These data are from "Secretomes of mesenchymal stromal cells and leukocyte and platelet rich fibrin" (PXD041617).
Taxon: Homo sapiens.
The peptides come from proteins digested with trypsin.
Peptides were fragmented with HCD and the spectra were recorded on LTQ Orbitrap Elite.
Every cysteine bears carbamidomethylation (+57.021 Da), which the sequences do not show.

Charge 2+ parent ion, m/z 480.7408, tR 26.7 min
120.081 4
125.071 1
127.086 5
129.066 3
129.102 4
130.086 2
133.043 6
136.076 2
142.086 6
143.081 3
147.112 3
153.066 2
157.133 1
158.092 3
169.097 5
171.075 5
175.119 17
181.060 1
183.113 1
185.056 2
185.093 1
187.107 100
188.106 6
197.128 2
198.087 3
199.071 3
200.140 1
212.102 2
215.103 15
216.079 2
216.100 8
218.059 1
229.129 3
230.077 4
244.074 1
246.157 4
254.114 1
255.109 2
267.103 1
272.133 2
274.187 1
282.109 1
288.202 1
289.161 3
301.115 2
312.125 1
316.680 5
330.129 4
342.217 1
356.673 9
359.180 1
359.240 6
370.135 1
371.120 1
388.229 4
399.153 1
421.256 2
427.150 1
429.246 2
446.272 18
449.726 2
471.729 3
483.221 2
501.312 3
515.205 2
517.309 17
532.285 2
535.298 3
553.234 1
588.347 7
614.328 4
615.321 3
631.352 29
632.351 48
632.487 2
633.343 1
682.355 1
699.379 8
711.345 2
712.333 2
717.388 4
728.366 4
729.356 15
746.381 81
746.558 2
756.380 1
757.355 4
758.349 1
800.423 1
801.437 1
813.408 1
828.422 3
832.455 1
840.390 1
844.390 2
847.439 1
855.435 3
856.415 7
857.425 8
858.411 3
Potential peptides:
1) DVDNASLAR (high, 99%)
PTMs: none
Calculated mass: 959.4672 Da
Precursor error: -0.2 ppm
Explained intensity: 56%
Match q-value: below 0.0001
Observed mass: 959.467 Da
Stretches of unproven order: D1-V2
Assigned peaks: [(158.09, "y1-NH3"), (175.12, "y1"), (187.11, "a2"), (215.10, "b2"), (229.13, "y2-NH3"), (230.08, "internal DN"), (246.16, "y2"), (301.12, "internal DNA"), (330.13, "b3"), (342.22, "y3-NH3"), (359.24, "y3"), (427.15, "b4-NH3"), (429.25, "y4-NH3"), (446.27, "y4"), (515.21, "b5"), (517.31, "y5"), (614.33, "y6-NH3"), (631.35, "y6"), (728.37, "y7-H2O"), (729.36, "y7-NH3"), (746.38, "y7"), (828.42, "y8-NH3")]